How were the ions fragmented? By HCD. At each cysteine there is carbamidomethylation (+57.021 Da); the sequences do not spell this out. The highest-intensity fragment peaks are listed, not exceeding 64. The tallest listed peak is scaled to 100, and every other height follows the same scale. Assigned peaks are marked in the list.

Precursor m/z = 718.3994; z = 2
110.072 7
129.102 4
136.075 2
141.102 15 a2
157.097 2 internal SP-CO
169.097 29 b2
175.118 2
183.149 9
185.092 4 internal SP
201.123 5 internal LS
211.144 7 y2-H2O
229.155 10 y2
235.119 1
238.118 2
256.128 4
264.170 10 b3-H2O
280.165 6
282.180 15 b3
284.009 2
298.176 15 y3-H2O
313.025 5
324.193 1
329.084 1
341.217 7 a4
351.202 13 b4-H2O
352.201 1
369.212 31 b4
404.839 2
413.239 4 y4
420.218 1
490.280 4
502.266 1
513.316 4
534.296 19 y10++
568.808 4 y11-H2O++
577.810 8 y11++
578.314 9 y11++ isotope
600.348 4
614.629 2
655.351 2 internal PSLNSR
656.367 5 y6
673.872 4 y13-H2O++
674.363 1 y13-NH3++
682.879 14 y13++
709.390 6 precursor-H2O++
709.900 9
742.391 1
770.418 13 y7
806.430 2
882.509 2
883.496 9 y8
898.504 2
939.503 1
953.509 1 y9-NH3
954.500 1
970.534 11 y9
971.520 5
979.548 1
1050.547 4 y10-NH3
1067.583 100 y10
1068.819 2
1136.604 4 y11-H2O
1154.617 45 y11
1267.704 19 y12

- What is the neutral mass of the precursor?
  The neutral mass is 1434.784 Da, from (m/z − 1.00728) × 2.

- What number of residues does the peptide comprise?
  It contains 14 residues.

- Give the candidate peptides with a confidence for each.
  APLSPSLNSRPSPI [firm]

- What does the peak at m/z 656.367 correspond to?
  m/z 656.367, ion y6, the last 6 residues (SRPSPI), charge 1+.